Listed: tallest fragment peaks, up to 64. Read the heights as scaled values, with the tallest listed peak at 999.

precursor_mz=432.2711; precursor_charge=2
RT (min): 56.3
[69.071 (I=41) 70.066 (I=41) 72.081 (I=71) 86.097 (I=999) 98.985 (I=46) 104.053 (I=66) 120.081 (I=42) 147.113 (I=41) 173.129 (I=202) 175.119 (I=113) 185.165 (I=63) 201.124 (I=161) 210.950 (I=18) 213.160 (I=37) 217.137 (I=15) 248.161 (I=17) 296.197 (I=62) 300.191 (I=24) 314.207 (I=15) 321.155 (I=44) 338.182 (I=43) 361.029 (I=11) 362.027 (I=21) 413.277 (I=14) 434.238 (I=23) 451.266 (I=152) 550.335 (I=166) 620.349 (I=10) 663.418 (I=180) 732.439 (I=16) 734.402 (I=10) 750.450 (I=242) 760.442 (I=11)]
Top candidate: ISLVLYR
Estimated probability: 99%
Modifications: none
Formula: C41H70N10O10
Intensity explained: 87%
From protein: Methylcytosine dioxygenase TET2 (Tet2, Q4JK59)
Location: 1811-1817
Species: Mus musculus
Measured neutral mass: 862.528 Da
Residues the ladder does not order: none
Peak labels: 72.081 [immonium V], 86.097 [immonium L/I], 173.129 [a2], 175.119 [y1], 185.165 [LV-CO internal], 201.124 [b2], 213.160 [LV internal], 296.197 [b3-H2O], 300.191 [SLV internal], 314.207 [b3], 321.155 [y2-NH3], 338.182 [y2], 413.277 [b4], 434.238 [y3-NH3], 451.266 [y3], 550.335 [y4], 663.418 [y5], 732.439 [y6-H2O], 750.450 [y6]

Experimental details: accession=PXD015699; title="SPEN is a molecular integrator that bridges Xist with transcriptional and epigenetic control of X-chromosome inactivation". The material is from Mus musculus. The sample: material: nuclear extract; extract: GFP-trap immunoprecipitate. The peptides result from digestion with trypsin. The instrument in this experiment was Q Exactive HF-X; ions were fragmented by HCD.